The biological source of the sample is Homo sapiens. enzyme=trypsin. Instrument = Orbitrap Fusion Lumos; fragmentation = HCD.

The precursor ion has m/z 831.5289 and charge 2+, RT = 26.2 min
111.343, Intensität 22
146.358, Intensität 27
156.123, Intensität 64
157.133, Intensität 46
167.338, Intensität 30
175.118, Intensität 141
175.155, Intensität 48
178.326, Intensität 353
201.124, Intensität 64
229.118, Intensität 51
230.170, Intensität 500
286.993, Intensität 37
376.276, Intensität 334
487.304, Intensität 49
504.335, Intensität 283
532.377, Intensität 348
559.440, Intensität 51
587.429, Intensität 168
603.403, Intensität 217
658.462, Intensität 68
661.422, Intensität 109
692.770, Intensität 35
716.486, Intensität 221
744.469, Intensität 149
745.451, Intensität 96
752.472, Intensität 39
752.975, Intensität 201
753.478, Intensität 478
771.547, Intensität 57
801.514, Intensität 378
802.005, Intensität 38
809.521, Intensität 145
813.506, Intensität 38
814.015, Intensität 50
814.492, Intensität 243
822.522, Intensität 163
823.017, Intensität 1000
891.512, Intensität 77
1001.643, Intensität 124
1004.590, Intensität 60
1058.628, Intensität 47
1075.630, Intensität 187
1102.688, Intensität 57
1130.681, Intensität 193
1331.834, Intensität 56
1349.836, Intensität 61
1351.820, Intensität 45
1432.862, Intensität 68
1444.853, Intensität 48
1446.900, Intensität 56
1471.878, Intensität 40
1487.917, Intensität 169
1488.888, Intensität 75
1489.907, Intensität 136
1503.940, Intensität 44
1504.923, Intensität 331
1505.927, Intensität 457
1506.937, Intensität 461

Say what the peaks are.
175.118,y1
532.377,y2
661.422,y3
891.512,y5
1004.590,y6
1075.630,y7
587.429,b1
658.462,b2
771.547,b3
1001.643,b5
1130.681,b6
1487.917,b7
744.469,b7^2+
559.440,a1
1102.688,a6
822.522,precursor-H2O^2+
823.017,precursor-NH3^2+
230.170,tag ion

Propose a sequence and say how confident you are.
1. [TMT6plex]-K[TMT6plex]ALTEEK[TMT6plex]R	high, 98%

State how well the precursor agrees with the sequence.
The calculated m/z is 831.5295, so the error is -0.7 ppm.